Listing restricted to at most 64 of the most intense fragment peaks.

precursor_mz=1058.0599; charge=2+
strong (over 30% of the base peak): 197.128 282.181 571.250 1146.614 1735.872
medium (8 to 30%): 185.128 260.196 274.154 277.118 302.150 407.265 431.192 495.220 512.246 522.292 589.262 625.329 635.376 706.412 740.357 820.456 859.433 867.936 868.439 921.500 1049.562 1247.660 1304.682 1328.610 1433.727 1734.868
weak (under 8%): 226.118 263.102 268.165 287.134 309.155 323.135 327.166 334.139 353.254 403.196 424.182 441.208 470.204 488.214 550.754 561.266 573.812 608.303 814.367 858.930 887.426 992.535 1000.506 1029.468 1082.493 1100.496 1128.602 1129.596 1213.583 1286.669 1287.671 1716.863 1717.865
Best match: ALPVPGFEGTPGATNAIDFLK, very strong
Precursor error: +0.2 ppm
Explained intensity: 76%
Cleavages seen: 16 of 20
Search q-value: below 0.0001
Fragment annotation:
b2: 185.128
int(PV): 197.128
int(PGA): 226.118
y2: 260.196
int(DF): 263.102
int(FE): 277.118
b3: 282.181
int(ATN): 287.134
int(PGF): 302.150
int(TPGA): 327.166
int(GFE): 334.139
y3: 407.265
int(PGFE): 431.192
int(PGATN): 441.208
int(PGFEG): 488.214
int(PGATNA): 512.246
y4: 522.292
y11²⁺: 573.812
int(PGFEGT): 589.262
y5: 635.376
y6: 706.412
y7: 820.456
y17-H2O²⁺: 858.930
y17-H2O²⁺+i: 859.433
y17²⁺: 867.936
y17²⁺+i: 868.439
y8: 921.500
y9: 992.535
y10: 1049.562
y11-H2O: 1128.602
y11-NH3: 1129.596
y11: 1146.614
y12: 1247.660
y13-H2O: 1286.669
y13-H2O+i: 1287.671
y13: 1304.682
y14: 1433.727
y17-H2O: 1716.863
y17-H2O+i: 1717.865
y17: 1734.868
y17+i: 1735.872

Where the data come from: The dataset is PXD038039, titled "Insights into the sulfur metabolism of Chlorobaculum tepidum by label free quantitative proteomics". The sample derives from Chlorobaculum tepidum TLS. Experimental condition: material: whole cell lysate; time: 40 hours post incubation. Proteins were subjected to digestion with trypsin. The fragmentation method was HCD.